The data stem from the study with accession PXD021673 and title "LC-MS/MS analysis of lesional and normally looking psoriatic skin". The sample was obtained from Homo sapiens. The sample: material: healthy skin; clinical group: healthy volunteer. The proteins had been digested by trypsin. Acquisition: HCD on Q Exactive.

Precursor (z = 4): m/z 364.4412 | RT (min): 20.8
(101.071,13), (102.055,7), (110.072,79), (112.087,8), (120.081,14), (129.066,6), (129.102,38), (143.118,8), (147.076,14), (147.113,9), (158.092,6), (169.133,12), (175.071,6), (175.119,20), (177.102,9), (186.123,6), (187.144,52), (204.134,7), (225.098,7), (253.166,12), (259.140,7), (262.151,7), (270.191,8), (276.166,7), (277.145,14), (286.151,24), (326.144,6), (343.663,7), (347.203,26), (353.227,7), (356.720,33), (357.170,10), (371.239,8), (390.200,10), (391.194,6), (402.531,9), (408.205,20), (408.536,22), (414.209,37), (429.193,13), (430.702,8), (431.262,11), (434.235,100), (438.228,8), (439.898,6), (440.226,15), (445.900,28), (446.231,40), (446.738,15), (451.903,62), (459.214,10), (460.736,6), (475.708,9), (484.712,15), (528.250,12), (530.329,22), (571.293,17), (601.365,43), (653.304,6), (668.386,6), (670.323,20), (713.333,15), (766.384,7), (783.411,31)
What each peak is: 101.071 [imm. Q]; 110.072 [imm. H]; 112.087 [imm. R-NH3]; 158.092 [y1-NH3]; 175.119 [y1]; 186.123 [b3++]; 187.144 [a2]; 225.098 [HS internal]; 259.140 [y2-NH3]; 270.191 [LR internal]; 276.166 [y2]; 277.145 [y5-H2O++]; 286.151 [y5++]; 343.663 [y6++]; 347.203 [y3]; 353.227 [b3-H2O]; 371.239 [b3]; 414.209 [y11+++]; 429.193 [y8++]; 434.235 [y4]; 451.903 [y12+++]; 484.712 [y9-NH3++]; 571.293 [y5]
Plausible peptides:
1) TLRVQGNDHSATR | almost certain, 99%
Modifications: none
Mass error: -2.0 ppm
Share of listed intensity explained: 48%
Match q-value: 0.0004
Protein: Inter-alpha-trypsin inhibitor heavy chain H4 (ITIH4, Q14624)
Neutral mass: 1453.736 Da